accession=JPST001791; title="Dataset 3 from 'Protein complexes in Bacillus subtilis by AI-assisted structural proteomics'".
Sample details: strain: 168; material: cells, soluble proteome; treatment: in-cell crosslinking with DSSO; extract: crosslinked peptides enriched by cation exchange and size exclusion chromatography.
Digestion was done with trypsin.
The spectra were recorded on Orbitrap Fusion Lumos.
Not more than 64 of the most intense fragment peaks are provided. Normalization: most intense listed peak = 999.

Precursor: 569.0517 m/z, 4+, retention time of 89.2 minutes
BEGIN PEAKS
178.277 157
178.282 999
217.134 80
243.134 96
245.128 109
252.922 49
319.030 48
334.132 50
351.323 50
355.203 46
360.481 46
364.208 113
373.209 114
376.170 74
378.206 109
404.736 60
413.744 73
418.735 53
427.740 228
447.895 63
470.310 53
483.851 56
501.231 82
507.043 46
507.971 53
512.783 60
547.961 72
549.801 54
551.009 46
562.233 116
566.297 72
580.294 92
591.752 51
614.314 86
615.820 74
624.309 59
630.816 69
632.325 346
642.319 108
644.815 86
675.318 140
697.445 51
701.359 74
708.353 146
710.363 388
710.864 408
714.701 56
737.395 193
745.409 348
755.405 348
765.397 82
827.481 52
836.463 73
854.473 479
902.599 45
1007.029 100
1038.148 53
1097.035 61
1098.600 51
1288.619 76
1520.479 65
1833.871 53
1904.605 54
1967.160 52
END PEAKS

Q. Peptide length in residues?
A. 19 residues long.

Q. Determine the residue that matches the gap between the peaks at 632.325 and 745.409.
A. Difference 113.084, in line with leucine or isoleucine (L/I) (residue mass 113.084).

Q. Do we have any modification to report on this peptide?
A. Negative.

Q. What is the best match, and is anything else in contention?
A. ELRDQLVPFMEGLLNKEEI
Conf.: 0.99
Alternatives: none found

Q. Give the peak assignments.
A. 217.134 int. PF-CO, 243.134 b2+, 245.128 int. PF, 373.209 y6++, 376.170 int. PFM, 378.206 b6++, 418.735 b7-H2O++, 427.740 b7++, 501.231 int. NKEE, 549.801 b9++, 562.233 int. PFMEG, 614.314 y5-H2O+, 624.309 b5-H2O+, 632.325 y5+, 642.319 b5+, 675.318 int. PFMEGL, 701.359 y12-H2O++, 708.353 b12++, 710.363 y12++, 710.864 y12++ isotope, 714.701 b18+++, 737.395 b6-H2O+, 745.409 y6+, 755.405 b6+, 836.463 b7-H2O+, 854.473 b7+, 1007.029 b17++, 1098.600 b9+

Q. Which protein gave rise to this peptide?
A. UTP--glucose-1-phosphate uridylyltransferase (gtaB, Q05852), residues 274 to 292; it is shared, with other genes numbering 1.

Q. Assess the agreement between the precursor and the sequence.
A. m/z calculated: 569.0516. Resulting error: +0.2 ppm.

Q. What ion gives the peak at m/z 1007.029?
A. The peak at m/z 1007.029 comes from b17++, that is, the first 17 residues (ELRDQLVPFMEGLLNKE), charge 2+.

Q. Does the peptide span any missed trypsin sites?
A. Cleavage was missed after R3 and K16, for a total of 2.